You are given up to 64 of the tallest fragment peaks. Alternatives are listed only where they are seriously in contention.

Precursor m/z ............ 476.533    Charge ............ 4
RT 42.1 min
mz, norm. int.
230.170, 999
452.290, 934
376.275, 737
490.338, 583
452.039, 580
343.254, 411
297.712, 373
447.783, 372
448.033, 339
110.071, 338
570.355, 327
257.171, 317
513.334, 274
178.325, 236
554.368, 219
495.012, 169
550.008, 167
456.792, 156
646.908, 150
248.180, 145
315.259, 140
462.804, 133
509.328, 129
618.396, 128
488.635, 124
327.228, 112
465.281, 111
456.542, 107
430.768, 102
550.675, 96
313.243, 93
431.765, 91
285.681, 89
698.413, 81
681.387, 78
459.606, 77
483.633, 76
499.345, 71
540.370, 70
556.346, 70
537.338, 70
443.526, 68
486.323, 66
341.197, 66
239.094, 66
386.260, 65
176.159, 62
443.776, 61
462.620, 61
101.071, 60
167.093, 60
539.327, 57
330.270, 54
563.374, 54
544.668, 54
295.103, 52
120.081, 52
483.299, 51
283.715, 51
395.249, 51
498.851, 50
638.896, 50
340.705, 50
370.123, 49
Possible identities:
1) [TMT6plex]-LPS[Phospho]LK[TMT6plex]QQGHK[TMT6plex] (99%)
Calculated mass: 1902.1061 Da
Intensity explained: 61%
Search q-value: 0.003
Protein match: Dual E2 ubiquitin-conjugating enzyme/E3 ubiquitin-protein ligase BIRC6 (Birc6, O88738)
Measured neutral mass: 1902.103 Da
Order not fixed by the main ion series: P2-L4
Peak identities:
mz,ion
101.071,immonium Q
110.071,immonium H
230.170,cleaved tag
257.171,y2++
285.681,y3++
315.259,a1+
341.197,y4-NH3++
343.254,b1+
376.275,y1+
395.249,y6+++
452.039,precursor-H3PO4++++
452.290,precursor-H3PO4++++ isotope
486.323,internal K[TMT6plex]Q
490.338,b5-H3PO4++
509.328,b3-H3PO4+
513.334,y2+
539.327,b5++
554.368,b6-H3PO4++
570.355,y3+
618.396,b7-H3PO4++
646.908,b8-H3PO4++
681.387,y4-NH3+
698.413,y4+

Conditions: The sample was obtained from Mus musculus. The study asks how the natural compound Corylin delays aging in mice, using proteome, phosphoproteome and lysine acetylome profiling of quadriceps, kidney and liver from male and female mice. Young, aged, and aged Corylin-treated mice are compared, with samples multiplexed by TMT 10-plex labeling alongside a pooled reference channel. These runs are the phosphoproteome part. Sample details: strain: C57BL/6J; material: quadriceps muscle; extract: TiO2 phosphopeptide enrichment (acetyl-lysine flow-through); sex: female; mixed groups: young, aged, aged + Corylin, pooled reference. Digestion protease: trypsin. Recorded on Orbitrap Fusion Lumos.